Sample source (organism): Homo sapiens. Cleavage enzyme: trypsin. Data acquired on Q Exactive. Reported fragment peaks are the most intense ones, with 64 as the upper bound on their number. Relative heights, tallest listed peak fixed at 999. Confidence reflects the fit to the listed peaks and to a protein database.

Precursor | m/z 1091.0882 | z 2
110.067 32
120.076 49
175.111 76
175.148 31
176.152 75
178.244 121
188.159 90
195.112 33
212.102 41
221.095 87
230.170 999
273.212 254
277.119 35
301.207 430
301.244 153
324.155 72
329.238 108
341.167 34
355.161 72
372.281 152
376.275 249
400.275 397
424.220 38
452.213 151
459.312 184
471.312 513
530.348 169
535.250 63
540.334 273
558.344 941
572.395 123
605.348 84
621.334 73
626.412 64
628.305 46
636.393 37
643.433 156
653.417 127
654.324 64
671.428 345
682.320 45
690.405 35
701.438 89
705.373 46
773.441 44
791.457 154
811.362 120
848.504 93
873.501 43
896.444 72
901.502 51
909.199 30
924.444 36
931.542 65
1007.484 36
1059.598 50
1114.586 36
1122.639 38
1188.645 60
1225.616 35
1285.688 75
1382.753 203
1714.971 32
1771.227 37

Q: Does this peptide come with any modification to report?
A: Yes, it is modified: a TMT 6/10/11-plex tag on the N-terminus, oxidation on M10, oxidation on M14 and a TMT 6/10/11-plex tag on K15.

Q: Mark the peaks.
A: int PP at 195.112, whole tag at 230.170, a1 at 273.212, int FE at 277.119, b1 at 301.207, int PPE at 324.155, int PEQ at 355.161, a2 at 372.281, y1 at 376.275, b2 at 400.275, int PPEQ at 452.213, y2-CH4SO at 459.312, b3 at 471.312, a4 at 530.348, b4-H2O at 540.334, b4 at 558.344, y3-CH4SO at 572.395, y3 at 636.393, a5 at 643.433, b5-H2O at 653.417, b5 at 671.428, y4-CH4SO at 701.438, y5-CH4SO at 848.504, b9 at 1122.639

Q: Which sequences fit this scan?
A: (+229.16)-AVASLPPEQM(+15.99)FELM(+15.99)K(+229.16)
Estimated confidence: 0.99

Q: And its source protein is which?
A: Cleavage stimulation factor subunit 2 (CSTF2, P33240), residues 131 to 145 (shared; other genes: 1).

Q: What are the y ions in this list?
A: y1 and y3.

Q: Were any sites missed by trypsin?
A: No site was missed.